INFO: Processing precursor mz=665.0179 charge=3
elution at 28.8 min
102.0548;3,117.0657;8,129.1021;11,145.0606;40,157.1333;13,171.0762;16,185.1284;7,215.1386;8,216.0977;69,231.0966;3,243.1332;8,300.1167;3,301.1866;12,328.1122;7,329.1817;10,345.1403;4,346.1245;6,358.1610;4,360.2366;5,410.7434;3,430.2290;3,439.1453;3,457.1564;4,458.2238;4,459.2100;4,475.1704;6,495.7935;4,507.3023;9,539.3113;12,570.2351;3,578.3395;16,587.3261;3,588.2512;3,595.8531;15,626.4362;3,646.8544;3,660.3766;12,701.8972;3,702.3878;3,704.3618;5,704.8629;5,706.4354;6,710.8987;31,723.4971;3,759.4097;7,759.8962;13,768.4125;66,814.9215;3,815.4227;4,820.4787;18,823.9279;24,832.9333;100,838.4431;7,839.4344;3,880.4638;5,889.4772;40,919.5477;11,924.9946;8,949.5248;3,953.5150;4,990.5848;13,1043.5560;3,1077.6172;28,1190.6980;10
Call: SGALEDTELSAVNKAFGRK, probability 0.99
Formula: C85H141N25O30
Monoisotopic mass: 1992.0276 Da
Mass error: +2.1 ppm
Explained intensity: 89%
Bonds covered: 15 of 18
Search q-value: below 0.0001
Observed mass: 1992.032 Da
Residues whose order the peaks leave open: S1-G2, G17-K19
Fragment ions:
| m/z | ion |
|---|---|
| 360.2366 | y3+ |
| 507.3023 | y4+ |
| 578.3395 | y5+ |
| 706.4354 | y6+ |
| 820.4787 | y7+ |
| 410.7434 | y7++ |
| 919.5477 | y8+ |
| 990.5848 | y9+ |
| 495.7935 | y9++ |
| 1077.6172 | y10+ |
| 539.3113 | y10++ |
| 1190.6980 | y11+ |
| 595.8531 | y11++ |
| 660.3766 | y12++ |
| 710.8987 | y13++ |
| 768.4125 | y14++ |
| 832.9333 | y15++ |
| 889.4772 | y16++ |
| 924.9946 | y17++ |
| 145.0606 | b2+ |
| 216.0977 | b3+ |
| 329.1817 | b4+ |
| 458.2238 | b5+ |
| 129.1021 | y1-H2O+ |
| 701.8972 | y13-H2O++ |
| 702.3878 | y13-NH3++ |
| 759.4097 | y14-H2O++ |
| 759.8962 | y14-NH3++ |
| 823.9279 | y15-H2O++ |
| 880.4638 | y16-H2O++ |
| 117.0657 | a2+ |
| 301.1866 | a4+ |
| 430.2290 | a5+ |
| 157.1333 | int(AL-CO) |
| 185.1284 | int(AL) |
| 215.1386 | int(LE-CO) |
| 231.0966 | int(TE) |
| 243.1332 | int(LE) |
| 328.1122 | int(EDT-H2O) |
| 346.1245 | int(EDT) |
| 358.1610 | int(LED) |
| 459.2100 | int(LEDT) |
| 475.1704 | int(EDTE) |
| 102.0548 | Imm-E |

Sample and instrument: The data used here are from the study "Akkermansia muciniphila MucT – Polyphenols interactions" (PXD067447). Sample organism: Akkermansia muciniphila ATCC BAA-835. Sample conditions: strain: MucT (ATCC BAA-835); material: cells; medium: basal medium; treatment: vehicle control; time: 21 h. Proteolysis: trypsin. Instrument and fragmentation method: Orbitrap Exploris 480, HCD.